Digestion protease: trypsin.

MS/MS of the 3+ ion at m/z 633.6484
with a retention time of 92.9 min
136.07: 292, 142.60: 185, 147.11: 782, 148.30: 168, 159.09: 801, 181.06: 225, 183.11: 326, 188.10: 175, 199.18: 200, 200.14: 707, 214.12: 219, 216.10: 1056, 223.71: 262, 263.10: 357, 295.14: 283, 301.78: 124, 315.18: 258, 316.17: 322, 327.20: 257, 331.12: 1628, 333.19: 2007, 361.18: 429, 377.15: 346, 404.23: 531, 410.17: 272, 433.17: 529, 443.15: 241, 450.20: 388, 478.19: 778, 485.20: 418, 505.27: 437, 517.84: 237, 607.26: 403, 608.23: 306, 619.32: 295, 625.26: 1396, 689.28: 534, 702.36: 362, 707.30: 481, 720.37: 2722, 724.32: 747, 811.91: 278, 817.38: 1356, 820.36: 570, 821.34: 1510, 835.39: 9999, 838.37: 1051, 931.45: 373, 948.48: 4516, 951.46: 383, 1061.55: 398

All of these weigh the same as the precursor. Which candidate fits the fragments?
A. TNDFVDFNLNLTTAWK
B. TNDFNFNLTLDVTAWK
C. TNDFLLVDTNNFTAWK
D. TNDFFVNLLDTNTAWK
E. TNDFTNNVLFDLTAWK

TNDFFVNLLDTNTAWK, candidate D.

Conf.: 0.99
Ion assignments: 147.11 -> y(1), 159.09 -> imm(W), 188.10 -> a(2), 214.12 -> int. VN, 216.10 -> b(2), 263.10 -> int. DF, 295.14 -> int. FF, 315.18 -> y(2)-18, 316.17 -> y(2)-17, 327.20 -> int. VNL, 331.12 -> b(3), 333.19 -> y(2), 361.18 -> int. FVN, 404.23 -> y(3), 410.17 -> int. DFF, 478.19 -> b(4), 505.27 -> y(4), 607.26 -> b(5)-18, 608.23 -> b(5)-17, 619.32 -> y(5), 625.26 -> b(5), 702.36 -> y(6)-18, 707.30 -> b(6)-17, 720.37 -> y(6), 724.32 -> b(6), 817.38 -> y(7)-18, 820.36 -> b(7)-18, 821.34 -> b(7)-17, 835.39 -> y(7), 838.37 -> b(7), 931.45 -> y(8)-17, 948.48 -> y(8), 951.46 -> b(8), 1061.55 -> y(9)